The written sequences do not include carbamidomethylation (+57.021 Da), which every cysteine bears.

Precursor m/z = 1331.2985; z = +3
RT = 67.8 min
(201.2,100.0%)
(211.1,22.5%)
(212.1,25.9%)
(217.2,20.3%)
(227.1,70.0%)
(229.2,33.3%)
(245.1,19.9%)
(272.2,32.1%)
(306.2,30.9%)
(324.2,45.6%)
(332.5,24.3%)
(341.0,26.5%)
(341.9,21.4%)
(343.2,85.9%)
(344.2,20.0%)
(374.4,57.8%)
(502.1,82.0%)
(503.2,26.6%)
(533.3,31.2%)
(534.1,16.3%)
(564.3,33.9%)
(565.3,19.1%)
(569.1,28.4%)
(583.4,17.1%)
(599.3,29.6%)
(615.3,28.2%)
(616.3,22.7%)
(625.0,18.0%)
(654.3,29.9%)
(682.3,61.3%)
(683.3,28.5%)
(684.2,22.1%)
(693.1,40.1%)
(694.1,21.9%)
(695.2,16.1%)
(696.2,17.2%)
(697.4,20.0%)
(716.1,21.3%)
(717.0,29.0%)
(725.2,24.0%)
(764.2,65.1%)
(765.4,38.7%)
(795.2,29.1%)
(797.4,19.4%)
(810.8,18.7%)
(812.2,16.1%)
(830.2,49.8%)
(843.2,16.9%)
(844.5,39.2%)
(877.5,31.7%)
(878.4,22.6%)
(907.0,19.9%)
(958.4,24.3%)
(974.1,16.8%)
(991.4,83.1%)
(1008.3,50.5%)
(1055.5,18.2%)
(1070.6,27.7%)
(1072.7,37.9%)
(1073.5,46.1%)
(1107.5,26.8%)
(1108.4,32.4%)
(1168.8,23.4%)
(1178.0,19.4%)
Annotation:
306.2 → y2
564.3 → y4
693.1 → y5
764.2 → y6
877.5 → y7
1008.3 → y8
1107.5 → y9
991.4 → y17(2+)
1072.7 → y18(2+)
1178.0 → y20(2+)
229.2 → b2
343.2 → b3
569.1 → b5
844.5 → b7
211.1 → b2-H2O
201.2 → a2
694.1 → y5 isotope
765.4 → y6 isotope
878.4 → y7 isotope
Rank 1: DINPEFQIGAMVSHVPIYPFSSNPEDVMLAEEEMR
Estimated confidence: high
Monoisotopic mass: 3990.8478 Da; Precursor mass error: +6.5 ppm; Explained intensity: 39%; Protein match: Aryl-phospho-beta-D-glucosidase BglA (bglA, P42973); Location: 227-261; Residues whose order the peaks leave open: D1-I2, P4-E5, F6-Q7, I8-V15, P16-I17, P19-D26, M34-R35

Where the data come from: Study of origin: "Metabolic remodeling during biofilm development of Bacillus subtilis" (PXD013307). Sample source (organism): Bacillus subtilis subsp. subtilis NCIB 3610 = ATCC 6051 = DSM 10. The sample: strain: NCIB 3610; material: pellicle biofilm cells; time: 32 h. Digestion protease: trypsin. Ion dissociation was performed by HCD. MS2 resolution: low (0.5 m/z tolerance).